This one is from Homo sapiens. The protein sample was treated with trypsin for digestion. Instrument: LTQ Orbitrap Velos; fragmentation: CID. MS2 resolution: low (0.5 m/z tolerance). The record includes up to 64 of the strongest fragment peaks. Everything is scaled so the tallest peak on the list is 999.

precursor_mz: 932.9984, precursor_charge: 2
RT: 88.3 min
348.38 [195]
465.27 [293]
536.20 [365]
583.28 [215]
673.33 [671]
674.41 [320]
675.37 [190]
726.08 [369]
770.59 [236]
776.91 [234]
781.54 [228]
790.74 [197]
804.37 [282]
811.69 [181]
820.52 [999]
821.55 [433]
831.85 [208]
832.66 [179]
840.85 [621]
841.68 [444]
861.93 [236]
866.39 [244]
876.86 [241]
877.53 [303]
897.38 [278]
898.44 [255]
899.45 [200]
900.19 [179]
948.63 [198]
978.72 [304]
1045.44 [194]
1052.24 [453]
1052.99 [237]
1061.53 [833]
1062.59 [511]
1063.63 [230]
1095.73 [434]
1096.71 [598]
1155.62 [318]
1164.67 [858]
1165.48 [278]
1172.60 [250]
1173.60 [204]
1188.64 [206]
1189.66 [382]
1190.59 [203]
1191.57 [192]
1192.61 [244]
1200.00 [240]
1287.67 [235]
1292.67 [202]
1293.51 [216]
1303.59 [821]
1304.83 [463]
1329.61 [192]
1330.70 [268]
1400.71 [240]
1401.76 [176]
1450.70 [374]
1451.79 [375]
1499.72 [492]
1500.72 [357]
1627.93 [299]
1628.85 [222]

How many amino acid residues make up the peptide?
A total of 16 residues.

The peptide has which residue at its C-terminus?
Lysine (K)

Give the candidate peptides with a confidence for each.
IATEFNQLQFHAVQSK(+4), confident, 99%

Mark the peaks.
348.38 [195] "?"
465.27 [293] "y4"
536.20 [365] "y5"
583.28 [215] "?"
673.33 [671] "y6"
674.41 [320] "y6 13C"
675.37 [190] "?"
726.08 [369] "y12 2+"
770.59 [236] "?"
776.91 [234] "?"
781.54 [228] "y13-H2O 2+"
790.74 [197] "y13 2+"
804.37 [282] "b7"
811.69 [181] "?"
820.52 [999] "y7"
821.55 [433] "y7 13C"
831.85 [208] "?"
832.66 [179] "?"
840.85 [621] "y14 2+"
841.68 [444] "?"
861.93 [236] "?"
866.39 [244] "?"
876.86 [241] "?"
877.53 [303] "?"
897.38 [278] "?"
898.44 [255] "?"
899.45 [200] "?"
900.19 [179] "?"
948.63 [198] "y8"
978.72 [304] "?"
1045.44 [194] "b9"
1052.24 [453] "?"
1052.99 [237] "?"
1061.53 [833] "y9"
1062.59 [511] "y9 13C"
1063.63 [230] "?"
1095.73 [434] "?"
1096.71 [598] "?"
1155.62 [318] "?"
1164.67 [858] "?"
1165.48 [278] "?"
1172.60 [250] "y10-NH3"
1173.60 [204] "y10-NH3 13C"
1188.64 [206] "?"
1189.66 [382] "y10"
1190.59 [203] "y10 13C"
1191.57 [192] "?"
1192.61 [244] "b10"
1200.00 [240] "?"
1287.67 [235] "?"
1292.67 [202] "?"
1293.51 [216] "?"
1303.59 [821] "y11"
1304.83 [463] "?"
1329.61 [192] "b11"
1330.70 [268] "?"
1400.71 [240] "b12"
1401.76 [176] "b12 13C"
1450.70 [374] "y12"
1451.79 [375] "y12 13C"
1499.72 [492] "b13"
1500.72 [357] "b13 13C"
1627.93 [299] "b14"
1628.85 [222] "b14 13C"